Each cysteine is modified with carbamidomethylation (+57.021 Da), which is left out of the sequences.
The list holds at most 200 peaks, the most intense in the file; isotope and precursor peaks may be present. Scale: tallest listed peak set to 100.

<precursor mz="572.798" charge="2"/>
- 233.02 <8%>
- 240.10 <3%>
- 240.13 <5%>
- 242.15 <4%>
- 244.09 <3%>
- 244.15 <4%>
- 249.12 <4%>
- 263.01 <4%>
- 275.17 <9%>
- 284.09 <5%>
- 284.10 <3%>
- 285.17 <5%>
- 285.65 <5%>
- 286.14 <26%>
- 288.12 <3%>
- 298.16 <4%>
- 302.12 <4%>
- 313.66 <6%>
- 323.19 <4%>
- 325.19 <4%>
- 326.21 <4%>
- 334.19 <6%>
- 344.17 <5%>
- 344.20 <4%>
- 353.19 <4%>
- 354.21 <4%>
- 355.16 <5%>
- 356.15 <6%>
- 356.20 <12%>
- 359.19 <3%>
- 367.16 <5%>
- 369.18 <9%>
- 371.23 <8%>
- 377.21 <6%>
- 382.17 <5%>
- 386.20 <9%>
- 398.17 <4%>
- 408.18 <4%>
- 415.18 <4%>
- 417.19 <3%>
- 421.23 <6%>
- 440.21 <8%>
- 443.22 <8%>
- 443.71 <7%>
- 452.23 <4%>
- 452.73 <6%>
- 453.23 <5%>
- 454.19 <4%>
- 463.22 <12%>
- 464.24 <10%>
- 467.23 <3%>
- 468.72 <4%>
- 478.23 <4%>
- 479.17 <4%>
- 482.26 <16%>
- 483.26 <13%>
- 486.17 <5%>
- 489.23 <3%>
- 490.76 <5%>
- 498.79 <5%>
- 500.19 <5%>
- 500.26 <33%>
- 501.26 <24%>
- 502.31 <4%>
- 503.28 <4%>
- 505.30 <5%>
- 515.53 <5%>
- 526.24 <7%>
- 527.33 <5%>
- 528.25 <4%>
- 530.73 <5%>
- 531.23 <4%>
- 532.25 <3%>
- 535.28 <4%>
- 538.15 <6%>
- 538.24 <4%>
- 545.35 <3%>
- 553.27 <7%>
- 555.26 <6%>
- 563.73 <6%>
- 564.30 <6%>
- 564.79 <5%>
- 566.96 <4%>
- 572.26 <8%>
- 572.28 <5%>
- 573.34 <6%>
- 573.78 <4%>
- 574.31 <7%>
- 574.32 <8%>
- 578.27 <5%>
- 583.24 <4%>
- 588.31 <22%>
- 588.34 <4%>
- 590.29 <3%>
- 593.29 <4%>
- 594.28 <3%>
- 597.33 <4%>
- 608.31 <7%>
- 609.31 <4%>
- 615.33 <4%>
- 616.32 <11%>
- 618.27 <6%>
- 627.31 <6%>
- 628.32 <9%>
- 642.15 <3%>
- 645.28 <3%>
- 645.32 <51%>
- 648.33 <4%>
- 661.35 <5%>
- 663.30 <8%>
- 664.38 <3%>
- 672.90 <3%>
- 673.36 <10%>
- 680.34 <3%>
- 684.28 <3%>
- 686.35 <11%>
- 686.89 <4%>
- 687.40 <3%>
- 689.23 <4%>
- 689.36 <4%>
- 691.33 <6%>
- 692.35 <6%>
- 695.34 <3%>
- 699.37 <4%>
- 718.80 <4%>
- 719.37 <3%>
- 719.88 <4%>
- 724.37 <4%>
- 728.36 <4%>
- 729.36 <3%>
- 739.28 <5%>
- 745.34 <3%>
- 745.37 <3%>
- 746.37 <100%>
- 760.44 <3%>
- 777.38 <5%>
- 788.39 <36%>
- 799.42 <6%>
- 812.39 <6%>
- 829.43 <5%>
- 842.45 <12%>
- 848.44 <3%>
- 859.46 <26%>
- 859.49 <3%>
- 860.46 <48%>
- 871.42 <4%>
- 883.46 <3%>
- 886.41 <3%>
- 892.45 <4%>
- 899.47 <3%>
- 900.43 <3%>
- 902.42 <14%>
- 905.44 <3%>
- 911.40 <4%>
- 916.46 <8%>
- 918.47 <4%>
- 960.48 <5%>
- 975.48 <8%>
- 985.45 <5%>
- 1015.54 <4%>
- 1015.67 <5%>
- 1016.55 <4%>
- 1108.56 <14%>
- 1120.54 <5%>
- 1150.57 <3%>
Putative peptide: EGVLTGSPEQK, probability 99%
Mods: none; Theoretical neutral mass: 1143.5772 Da; Matched intensity: 29%; Backbone bonds with an ion: 6 of 10; From protein: Stalled ribosome sensor GCN1 (GCN1, Q92616); Protein positions: 2270-2280; Species: Homo sapiens; Neutral mass: 1143.581 Da
Fragment annotation: 275.17 = y2+, 588.31 = y5+, 645.32 = y6+, 746.37 = y7+, 859.46 = y8+, 1015.54 = y10+, 286.14 = b3+, 500.26 = b5+, 386.20 = y3-H2O+, 483.26 = y4-H2O+, 285.65 = y5-H2O++, 627.31 = y6-H2O+, 728.36 = y7-H2O+, 421.23 = y8-H2O++, 482.26 = b5-H2O+, 355.16 = internal-PEQ, 371.23 = internal-GVLT, 729.36 = y7-H2O+ isotope

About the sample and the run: The sample comes from Homo sapiens. Recorded for this sample: strain: FreeStyle 293-F; material: cells; treatment: vehicle (DMSO); time: 10 min. Digestion: trypsin.